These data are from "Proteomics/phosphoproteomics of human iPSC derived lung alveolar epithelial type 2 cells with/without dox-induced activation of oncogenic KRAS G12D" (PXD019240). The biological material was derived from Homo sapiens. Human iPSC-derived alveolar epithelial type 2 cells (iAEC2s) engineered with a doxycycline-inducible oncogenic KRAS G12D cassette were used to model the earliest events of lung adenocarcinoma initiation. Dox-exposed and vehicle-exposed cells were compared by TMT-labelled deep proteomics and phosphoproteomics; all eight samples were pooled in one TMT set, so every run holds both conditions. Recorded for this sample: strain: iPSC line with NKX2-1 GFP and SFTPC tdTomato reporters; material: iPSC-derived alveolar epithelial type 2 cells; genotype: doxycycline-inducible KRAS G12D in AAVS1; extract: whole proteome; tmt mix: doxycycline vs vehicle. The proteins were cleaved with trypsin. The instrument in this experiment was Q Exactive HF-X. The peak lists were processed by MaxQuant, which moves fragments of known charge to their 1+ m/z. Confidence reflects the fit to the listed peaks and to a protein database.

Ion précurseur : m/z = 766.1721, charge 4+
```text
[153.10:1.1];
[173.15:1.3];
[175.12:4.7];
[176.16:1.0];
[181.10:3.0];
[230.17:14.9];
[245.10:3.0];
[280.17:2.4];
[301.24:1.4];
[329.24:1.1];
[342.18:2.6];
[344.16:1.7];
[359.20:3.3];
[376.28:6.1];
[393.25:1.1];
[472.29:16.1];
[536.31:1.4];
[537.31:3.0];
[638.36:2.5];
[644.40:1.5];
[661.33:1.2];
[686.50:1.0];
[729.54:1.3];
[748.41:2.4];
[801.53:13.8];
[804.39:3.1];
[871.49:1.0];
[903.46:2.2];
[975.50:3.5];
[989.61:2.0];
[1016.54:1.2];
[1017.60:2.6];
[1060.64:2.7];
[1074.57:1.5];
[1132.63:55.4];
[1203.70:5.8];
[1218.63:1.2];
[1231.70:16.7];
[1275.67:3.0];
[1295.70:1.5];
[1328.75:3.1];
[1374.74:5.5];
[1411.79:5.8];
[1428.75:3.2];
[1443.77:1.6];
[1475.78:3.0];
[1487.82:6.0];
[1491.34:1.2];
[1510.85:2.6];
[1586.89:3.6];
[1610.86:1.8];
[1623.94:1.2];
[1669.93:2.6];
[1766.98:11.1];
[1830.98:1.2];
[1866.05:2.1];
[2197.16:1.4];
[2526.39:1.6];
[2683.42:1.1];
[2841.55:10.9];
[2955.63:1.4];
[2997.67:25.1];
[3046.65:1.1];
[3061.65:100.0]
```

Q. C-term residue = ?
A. Arginine, i.e. R.

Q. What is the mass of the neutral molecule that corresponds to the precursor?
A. By the relation M = (m/z − 1.00728) × 4, M is 3060.659 Da.

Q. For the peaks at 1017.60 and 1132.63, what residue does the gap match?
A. The observed gap, 115.03, agrees with the residue mass of aspartate (D), 115.03.

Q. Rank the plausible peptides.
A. [TMT6plex]-VK[TMT6plex]DSEDVPM[Oxidation]VLVGNK[TMT6plex]C[Carbamidomethyl]DLPSR
P(correct): 0.99

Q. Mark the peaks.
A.
m/z 175.12: y1
m/z 230.17: intact tag
m/z 301.24: a1
m/z 329.24: b1
m/z 342.18: y3-NH3
m/z 344.16: int(VPM[Oxidation])
m/z 359.20: y3
m/z 472.29: y4
m/z 686.50: b2
m/z 801.53: b3
m/z 989.61: a5
m/z 1017.60: b5
m/z 1132.63: b6
m/z 1203.70: a7
m/z 1231.70: b7
m/z 1275.67: y9
m/z 1295.70: b17²⁺
m/z 1328.75: b8
m/z 1374.74: y10
m/z 1411.79: b9-CH4SO
m/z 1475.78: b9
m/z 1487.82: y11
m/z 1510.85: b10-CH4SO
m/z 1586.89: y12
m/z 1623.94: b11-CH4SO
m/z 1669.93: b11-H2O
m/z 1766.98: y14-CH4SO
m/z 1830.98: y14
m/z 1866.05: y15-CH4SO
m/z 2197.16: y18-CH4SO
m/z 2526.39: b17-CH4SO

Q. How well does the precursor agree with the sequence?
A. The error is +1.2 ppm relative to the theoretical m/z of 766.1712.

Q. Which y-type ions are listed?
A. y1, y3, y4, y9, y10, y11, y12 and y14.

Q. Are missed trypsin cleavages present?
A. The number of missed sites is 2: after K2 and K15.

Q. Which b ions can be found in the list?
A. b1, b2, b3, b5, b6, b7, b8, b9 and b17.